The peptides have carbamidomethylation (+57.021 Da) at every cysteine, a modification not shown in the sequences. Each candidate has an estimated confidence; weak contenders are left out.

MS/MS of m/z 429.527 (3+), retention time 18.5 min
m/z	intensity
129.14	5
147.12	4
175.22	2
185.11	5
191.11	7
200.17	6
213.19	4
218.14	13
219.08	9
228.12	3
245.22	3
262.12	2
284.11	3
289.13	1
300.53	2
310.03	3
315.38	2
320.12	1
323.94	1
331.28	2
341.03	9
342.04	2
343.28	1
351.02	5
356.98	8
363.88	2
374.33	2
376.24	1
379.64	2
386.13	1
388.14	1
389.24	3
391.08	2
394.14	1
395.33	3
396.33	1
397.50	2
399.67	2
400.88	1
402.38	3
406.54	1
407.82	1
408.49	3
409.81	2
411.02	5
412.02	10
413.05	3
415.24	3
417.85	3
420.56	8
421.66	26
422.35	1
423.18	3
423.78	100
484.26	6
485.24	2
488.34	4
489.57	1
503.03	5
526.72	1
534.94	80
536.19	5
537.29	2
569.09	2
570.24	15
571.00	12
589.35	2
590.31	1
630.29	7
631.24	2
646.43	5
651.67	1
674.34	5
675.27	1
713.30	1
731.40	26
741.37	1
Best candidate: FATM(ox)SDEDKAR (confident)
Modified residues: oxidation on M4 | Formula: C52H83N15O21S | Bond coverage: 4 of 10 | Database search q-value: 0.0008 | Protein match: Mannonate dehydratase (uxuA, Q8XEG9) | Protein's organism: Escherichia coli | Neutral mass: 1285.559 Da | Residues whose order the peaks leave open: M4-D8, K9-R11
Peak annotations:
423.78  p-H2O+++
534.94  y9++
570.24  y10++
356.98  y9+++
191.11  a2
484.26  y8++
228.12  y2-H2O
374.33  y3

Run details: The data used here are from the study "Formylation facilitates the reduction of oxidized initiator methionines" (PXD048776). Sample source (organism): Escherichia coli. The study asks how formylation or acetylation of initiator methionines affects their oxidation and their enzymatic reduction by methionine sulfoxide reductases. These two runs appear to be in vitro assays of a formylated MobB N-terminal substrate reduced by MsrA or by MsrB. Sample details: method: C18 nanoLC, Orbitrap Fusion Lumos, positive mode, DDA CID. Enzyme used for proteolysis: trypsin. Peptide fragmentation: CID. Fragment m/z values are accurate only to about 0.5.